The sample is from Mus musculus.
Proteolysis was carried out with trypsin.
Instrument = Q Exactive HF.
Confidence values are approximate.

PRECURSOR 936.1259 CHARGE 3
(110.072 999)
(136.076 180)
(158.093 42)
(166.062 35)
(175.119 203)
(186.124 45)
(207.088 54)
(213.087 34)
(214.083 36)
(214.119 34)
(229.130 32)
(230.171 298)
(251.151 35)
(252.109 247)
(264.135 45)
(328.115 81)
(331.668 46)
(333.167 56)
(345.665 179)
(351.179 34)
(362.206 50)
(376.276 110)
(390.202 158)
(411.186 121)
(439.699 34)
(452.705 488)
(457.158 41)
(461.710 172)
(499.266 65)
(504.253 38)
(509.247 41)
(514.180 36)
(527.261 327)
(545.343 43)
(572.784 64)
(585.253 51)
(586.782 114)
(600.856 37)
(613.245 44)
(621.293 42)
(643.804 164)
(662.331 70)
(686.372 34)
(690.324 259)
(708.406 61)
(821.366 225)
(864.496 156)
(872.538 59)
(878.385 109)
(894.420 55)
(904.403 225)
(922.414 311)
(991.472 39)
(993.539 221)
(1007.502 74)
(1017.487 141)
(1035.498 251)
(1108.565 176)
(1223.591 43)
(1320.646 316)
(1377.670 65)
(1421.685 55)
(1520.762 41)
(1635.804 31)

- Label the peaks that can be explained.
  110.072 H immonium; 452.705 b5-H2O++; 527.261 b2; 1320.646 y12; 922.414 b5; 230.171 cleaved tag; 690.324 b3; 1035.498 b6; 252.109 HN internal; 904.403 b5-H2O; 821.366 b4; 993.539 y9; 175.119 y1; 136.076 Y immonium; 345.665 b3++; 1108.565 y10; 461.710 b5++; 643.804 b8++; 390.202 b1; 864.496 y8; 1017.487 b6-H2O; 411.186 b4++; 586.782 b7++; 328.115 PDD internal; 1007.502 a6; 662.331 a3; 499.266 a2; 708.406 y6; 894.420 a5; 1421.685 y13; 362.206 a1; 264.135 b2++; 186.124 NV-CO internal; 613.245 PDDEGV internal; 545.343 y5; 1223.591 y11; 158.093 y1-NH3; 509.247 b2-H2O; 457.158 PDDE internal; 1520.762 y14; 514.180 PDDEG internal; 251.151 IH internal; 213.087 PD internal; 351.179 HNV internal; 214.119 NV internal; 229.130 y2-NH3

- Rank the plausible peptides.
  [TMT6plex]-C[Carbamidomethyl]HYMTIHNVTPDDEGVYSVIAR (almost certain)

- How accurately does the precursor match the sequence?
  From the calculated m/z, 936.1212, an error of +5.0 ppm follows.

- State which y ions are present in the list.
  y1, y5, y6, y8, y9, y10, y11, y12, y13 and y14.